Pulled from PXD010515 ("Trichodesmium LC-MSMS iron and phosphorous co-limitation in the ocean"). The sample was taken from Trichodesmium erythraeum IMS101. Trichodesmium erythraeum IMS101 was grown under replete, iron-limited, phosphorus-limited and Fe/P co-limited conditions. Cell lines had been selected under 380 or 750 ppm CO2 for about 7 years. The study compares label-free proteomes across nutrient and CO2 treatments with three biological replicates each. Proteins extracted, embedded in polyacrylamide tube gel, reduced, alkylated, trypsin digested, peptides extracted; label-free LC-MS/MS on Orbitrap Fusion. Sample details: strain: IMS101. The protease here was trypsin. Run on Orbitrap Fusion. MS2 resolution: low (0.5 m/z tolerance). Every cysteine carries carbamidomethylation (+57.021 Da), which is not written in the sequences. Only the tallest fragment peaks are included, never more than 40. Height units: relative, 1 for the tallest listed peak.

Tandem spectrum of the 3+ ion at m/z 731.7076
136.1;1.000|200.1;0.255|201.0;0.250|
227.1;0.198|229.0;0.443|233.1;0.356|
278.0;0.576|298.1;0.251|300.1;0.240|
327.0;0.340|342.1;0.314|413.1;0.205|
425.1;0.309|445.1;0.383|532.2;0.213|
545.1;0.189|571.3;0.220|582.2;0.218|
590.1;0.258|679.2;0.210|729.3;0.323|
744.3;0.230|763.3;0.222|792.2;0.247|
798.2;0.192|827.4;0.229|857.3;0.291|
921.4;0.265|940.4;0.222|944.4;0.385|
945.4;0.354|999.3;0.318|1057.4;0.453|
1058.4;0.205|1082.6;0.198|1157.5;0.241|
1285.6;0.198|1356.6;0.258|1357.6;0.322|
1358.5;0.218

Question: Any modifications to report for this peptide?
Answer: No modification to report.

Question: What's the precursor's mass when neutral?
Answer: The calculation (m/z − 1.00728) × 3 returns 2192.101 Da.

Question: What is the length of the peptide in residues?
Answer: 19 residues.

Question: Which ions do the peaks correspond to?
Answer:
445.1: y4+
582.2: y5+ +H
729.3: y6+ +F
857.3: y7+ +Q
944.4: y8+ +S
1057.4: y9+ +L
1285.6: y11+ +EV
1356.6: y12+ +A
679.2: y12++
792.2: y14++ +NI
278.0: b2+ +YN
425.1: b3+ +F
200.1: y2-H2O+
136.1: immonium Y
1058.4: y9+ iso1

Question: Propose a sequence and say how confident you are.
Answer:
1) YNFANNIAEVLSQFHNLAK (secure, 99%)